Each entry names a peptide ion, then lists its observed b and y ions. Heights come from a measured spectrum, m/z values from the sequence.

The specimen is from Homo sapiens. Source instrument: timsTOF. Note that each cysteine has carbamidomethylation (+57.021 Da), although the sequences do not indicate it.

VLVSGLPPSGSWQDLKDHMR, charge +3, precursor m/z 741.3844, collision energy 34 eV
(312.228 32) <b3>
(399.260 35) <b4>
(456.282 27) <b5>
(569.366 51) <b6>
(686.825 41) <y11++>
(778.867 72) <y13++>
(799.424 32) <y6>
(827.394 100) <y14++>
(883.936 44) <y15++>
(912.447 38) <y16++>
(955.963 78) <y17++>
(958.997 26) <b18++>
(1005.497 49) <y18++>
(1024.517 6) <b19++>

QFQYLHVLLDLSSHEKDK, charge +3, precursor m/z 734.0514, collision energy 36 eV
(390.235 34) <y3>
(409.203 57) <b6++>
(472.246 76) <y8++>
(519.277 36) <y4>
(586.301 40) <y10++>
(629.335 34) <b10++>
(642.843 41) <y11++>
(656.336 52) <y5>
(729.393 53) <b12++>
(743.368 45) <y6>
(760.907 100) <y13++>
(817.449 90) <y14++>
(830.400 25) <y7>
(898.981 76) <y15++>
(905.960 48) <b15++>
(916.468 33) <b7>
(943.484 34) <y8>
(963.010 53) <y16++>
(970.007 60) <b16++>
(1027.521 24) <b17++>
(1036.544 47) <y17++>
(1058.511 50) <y9>
(1171.595 42) <y10>
(1284.679 49) <y11>
(1383.748 12) <y12>

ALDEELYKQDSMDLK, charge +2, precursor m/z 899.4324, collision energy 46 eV
(260.197 93) <y2>
(300.155 74) <b3>
(429.198 24) <b4>
(558.241 55) <b5>
(593.296 96) <y5>
(671.325 100) <b6>
(834.388 42) <b7>
(962.483 12) <b8>
(964.477 70) <y8>

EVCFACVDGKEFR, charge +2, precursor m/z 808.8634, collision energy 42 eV
(389.149 24) <b3>
(451.230 56) <y3>
(536.217 71) <b4>
(579.325 40) <y4>
(607.254 39) <b5>
(636.346 100) <y5>
(751.373 55) <y6>
(767.285 96) <b6>
(850.442 72) <y7>
(1010.472 65) <y8>
(1081.510 67) <y9>
(1228.578 22) <y10>
(1388.609 43) <y11>

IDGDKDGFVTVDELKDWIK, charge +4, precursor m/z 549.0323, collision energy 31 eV
(260.197 60) <y2>
(424.693 87) <b8++>
(446.276 71) <y3>
(561.303 96) <y4>
(573.314 100) <y9++>
(623.838 45) <y10++>
(673.372 70) <y11++>
(689.398 71) <y5>
(701.310 98) <b7>
(802.482 88) <y6>
(832.930 89) <y14++>
(848.378 47) <b8>
(896.978 63) <y15++>
(931.525 46) <y7>
(1046.552 54) <y8>
(1145.620 60) <y9>
(1246.668 37) <y10>

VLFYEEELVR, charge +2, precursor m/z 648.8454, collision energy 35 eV
(360.228 83) <b3>
(387.271 72) <y3>
(516.314 66) <y4>
(523.292 32) <b4>
(645.357 36) <y5>
(652.334 68) <b5>
(774.399 66) <y6>
(937.463 100) <y7>
(1084.531 86) <y8>
(1197.615 40) <y9>

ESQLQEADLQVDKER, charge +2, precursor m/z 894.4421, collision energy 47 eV
(345.140 39) <b3>
(432.257 72) <y3>
(458.225 28) <b4>
(547.283 23) <y4>
(586.283 36) <b5>
(646.352 28) <y5>
(774.410 100) <y6>
(786.363 36) <b7>
(887.495 54) <y7>
(901.390 34) <b8>
(1002.521 37) <y8>
(1073.559 7) <y9>
(1202.601 18) <y10>
(1330.660 39) <y11>

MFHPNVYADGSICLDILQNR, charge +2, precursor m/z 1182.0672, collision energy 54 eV
(416.175 100) <b3>
(417.220 17) <y3>
(627.271 40) <b5>
(643.389 28) <y5>
(726.339 53) <b6>
(889.403 38) <b7>
(1075.467 29) <b9>
(1288.668 20) <y11>
(1637.795 42) <y14>

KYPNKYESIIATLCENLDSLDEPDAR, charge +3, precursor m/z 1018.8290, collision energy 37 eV
(361.183 46) <y3>
(458.236 22) <y4>
(587.278 70) <y5>
(702.305 5) <y6>
(704.877 58) <b12++>
(815.389 39) <y7>
(874.394 57) <y15++>
(902.421 38) <y8>
(1017.448 19) <y9>
(1019.519 100) <b17++>
(1022.996 49) <y18++>
(1077.033 6) <b18++>